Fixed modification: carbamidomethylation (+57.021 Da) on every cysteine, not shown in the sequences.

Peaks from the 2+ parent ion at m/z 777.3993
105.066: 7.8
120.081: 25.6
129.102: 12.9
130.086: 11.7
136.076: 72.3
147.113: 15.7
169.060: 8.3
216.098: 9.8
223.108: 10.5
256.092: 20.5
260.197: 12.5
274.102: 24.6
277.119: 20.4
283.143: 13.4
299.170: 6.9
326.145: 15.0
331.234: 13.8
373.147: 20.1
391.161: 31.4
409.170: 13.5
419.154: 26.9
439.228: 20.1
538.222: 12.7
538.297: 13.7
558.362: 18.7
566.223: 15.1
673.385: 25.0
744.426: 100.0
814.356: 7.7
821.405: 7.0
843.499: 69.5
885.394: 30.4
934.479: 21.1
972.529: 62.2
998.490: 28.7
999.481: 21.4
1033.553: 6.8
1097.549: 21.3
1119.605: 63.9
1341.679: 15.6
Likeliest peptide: GTGGALVLALYDEM(ox)K
Probability: 99%
Formula: C68H112N16O23S | Theoretical neutral mass: 1552.7807 Da | Explained intensity: 33% | Backbone bonds with an ion: 7 of 14 | Taxon: Drosophila melanogaster | Order taken from the database: G1-G3, G4-L6, L10-Y11, D12-M14
Assigned peaks: imm. Y = 136.076 | y7+ = 885.394 | y8+ = 998.490 | y9+ = 1097.549 | y2-NH3+ = 277.119 | b6-H2O+ = 439.228 | y1+ = 147.113 | b5-H2O+ = 326.145 | b7-H2O+ = 538.297 | y1-H2O+ = 129.102 | y4+ = 538.222 | y1-NH3+ = 130.086 | b3+ = 216.098 | y6+ = 814.356 | y7-CH4SO+ = 821.405 | internal-GGAL = 299.170 | y9-CH4SO+ = 1033.553
Likely interfering peptide: EGSYFEVADNLALK (2+), giving y2+ = 260.197 | b3+ = 274.102 | y3+ = 331.234 | y5+ = 558.362 | y6+ = 673.385 | y7+ = 744.426 | y9+ = 972.529 | y10+ = 1119.605

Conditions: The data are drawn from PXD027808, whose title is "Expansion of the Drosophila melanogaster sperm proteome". Sample organism: Drosophila melanogaster. Sample conditions: strain: w1118; material: sperm from seminal vesicles; time: 7 days old; medium: cornmeal medium. Proteolysis was carried out with trypsin. MS used: Q Exactive.